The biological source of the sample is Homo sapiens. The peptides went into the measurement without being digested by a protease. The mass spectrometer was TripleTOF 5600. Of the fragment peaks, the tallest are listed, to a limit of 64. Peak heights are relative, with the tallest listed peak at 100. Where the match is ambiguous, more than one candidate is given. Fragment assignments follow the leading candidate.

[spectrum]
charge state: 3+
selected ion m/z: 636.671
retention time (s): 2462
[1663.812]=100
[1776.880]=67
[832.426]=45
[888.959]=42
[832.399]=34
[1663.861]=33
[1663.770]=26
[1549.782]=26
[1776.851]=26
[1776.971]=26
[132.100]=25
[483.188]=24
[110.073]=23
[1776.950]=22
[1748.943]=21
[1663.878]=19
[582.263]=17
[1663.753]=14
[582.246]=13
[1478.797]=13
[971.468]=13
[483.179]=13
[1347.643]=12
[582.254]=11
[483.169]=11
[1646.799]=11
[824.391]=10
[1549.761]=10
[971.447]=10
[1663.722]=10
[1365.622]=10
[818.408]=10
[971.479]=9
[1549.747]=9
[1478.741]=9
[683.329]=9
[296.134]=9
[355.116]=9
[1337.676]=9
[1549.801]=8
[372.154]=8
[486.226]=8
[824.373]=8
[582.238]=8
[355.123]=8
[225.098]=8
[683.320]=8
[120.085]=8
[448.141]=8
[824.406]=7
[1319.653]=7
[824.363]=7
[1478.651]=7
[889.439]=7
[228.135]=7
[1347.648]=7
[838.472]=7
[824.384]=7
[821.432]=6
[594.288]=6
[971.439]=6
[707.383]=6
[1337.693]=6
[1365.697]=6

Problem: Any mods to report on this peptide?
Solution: Yes, modified as follows: cyclisation to pyroglutamate on the N-terminus.

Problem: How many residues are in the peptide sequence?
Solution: Residues: 17.

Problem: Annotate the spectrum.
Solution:
132.100 → y1+
838.472 → y8+
355.123 → b3+
483.179 → b4+
582.254 → b5+
824.391 → b7+
971.468 → b8+
486.226 → b8++
1365.622 → b12+
683.329 → b12++
1478.741 → b13+
1549.782 → b14+
1663.812 → b15+
832.426 → b15++
1776.880 → b16+
888.959 → b16++
821.432 → y8-NH3+
1347.643 → b12-H2O+
1646.799 → b15-NH3+
225.098 → internal SH
228.135 → internal QV
296.134 → internal ASH
372.154 → internal NEQ
110.073 → immonium H

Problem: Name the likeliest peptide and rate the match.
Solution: [Gln->pyro-Glu]-QNEQVKNFVASHIANIL, probability 0.99

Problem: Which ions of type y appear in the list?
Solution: y1 and y8.

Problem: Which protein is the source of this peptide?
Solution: Apolipoprotein B-100 (APOB, P04114), residues 585 to 601.